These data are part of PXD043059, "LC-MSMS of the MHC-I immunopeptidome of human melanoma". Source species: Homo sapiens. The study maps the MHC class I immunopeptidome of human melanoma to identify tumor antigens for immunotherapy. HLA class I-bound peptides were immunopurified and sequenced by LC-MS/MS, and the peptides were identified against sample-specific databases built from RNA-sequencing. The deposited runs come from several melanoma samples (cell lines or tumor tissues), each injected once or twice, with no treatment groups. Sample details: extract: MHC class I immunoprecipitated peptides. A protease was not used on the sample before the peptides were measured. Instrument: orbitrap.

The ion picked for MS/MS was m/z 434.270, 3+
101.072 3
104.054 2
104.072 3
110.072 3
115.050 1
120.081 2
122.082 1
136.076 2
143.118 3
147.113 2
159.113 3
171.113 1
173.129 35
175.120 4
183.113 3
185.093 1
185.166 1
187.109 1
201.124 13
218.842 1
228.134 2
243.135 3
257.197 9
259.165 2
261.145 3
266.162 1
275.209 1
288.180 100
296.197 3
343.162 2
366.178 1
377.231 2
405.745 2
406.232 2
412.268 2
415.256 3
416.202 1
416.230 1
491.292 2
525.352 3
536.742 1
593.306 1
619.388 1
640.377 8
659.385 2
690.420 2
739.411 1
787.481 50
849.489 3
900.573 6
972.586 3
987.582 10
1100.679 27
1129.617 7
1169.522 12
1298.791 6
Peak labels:
147.113  y1
491.292  y4
619.388  y5
690.420  y6
787.481  y7
900.573  y8
987.582  y9
1100.679  y10
201.124  b2
183.113  b2-H2O
296.197  b3-H2O
173.129  a2
Candidate sequences:
  TVISLPAKSRTK | confident
PTMs: none | Molecular formula: C57H105N17O17 | Share of listed intensity explained: 41% | Backbone bonds with an ion: 8 of 11 | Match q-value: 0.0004 | Protein: Zinc finger protein 64 (ZFP64, Q9NTW7)